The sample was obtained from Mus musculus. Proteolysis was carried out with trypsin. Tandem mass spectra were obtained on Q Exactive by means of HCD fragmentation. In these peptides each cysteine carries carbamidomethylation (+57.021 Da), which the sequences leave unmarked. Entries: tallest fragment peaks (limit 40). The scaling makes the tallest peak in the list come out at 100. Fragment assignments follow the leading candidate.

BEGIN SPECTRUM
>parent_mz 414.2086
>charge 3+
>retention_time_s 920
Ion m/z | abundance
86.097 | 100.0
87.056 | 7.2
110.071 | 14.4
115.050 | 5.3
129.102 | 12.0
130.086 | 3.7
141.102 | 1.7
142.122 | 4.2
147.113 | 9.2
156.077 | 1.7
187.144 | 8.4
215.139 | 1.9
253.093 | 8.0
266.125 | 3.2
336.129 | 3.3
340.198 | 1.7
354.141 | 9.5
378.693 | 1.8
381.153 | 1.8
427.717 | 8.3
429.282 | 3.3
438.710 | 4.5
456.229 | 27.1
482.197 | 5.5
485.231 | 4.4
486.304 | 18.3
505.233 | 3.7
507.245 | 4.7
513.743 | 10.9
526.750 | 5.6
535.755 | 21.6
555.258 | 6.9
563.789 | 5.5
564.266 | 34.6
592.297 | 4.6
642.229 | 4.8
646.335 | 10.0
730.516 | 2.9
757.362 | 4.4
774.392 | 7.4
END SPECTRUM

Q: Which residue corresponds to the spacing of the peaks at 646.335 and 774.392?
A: A gap of 128.057 fits glutamine (Q), residue mass 128.059.

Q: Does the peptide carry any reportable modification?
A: Yes. To be listed: a diglycine remnant of ubiquitin on K8.

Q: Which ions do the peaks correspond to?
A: 147.11 (y1), 486.30 (y3), 646.34 (y4), 774.39 (y5), 456.23 (y6 2+), 513.74 (y7 2+), 564.27 (y8 2+), 215.14 (b2), 129.10 (y1-H2O), 130.09 (y1-NH3), 757.36 (y5-NH3), 505.23 (y7-NH3 2+), 555.26 (y8-H2O 2+), 187.14 (a2), 253.09 (int DH), 266.13 (int HQ), 336.13 (int TDH-H2O), 340.20 (int PK(gg)), 354.14 (int TDH), 381.15 (int DHQ), 482.20 (int TDHQ), 86.10 (imm(L/I)), 110.07 (imm(H))

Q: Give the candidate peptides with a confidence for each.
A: ITDHQCPK(gg)K - 99%

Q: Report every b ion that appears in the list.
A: b2.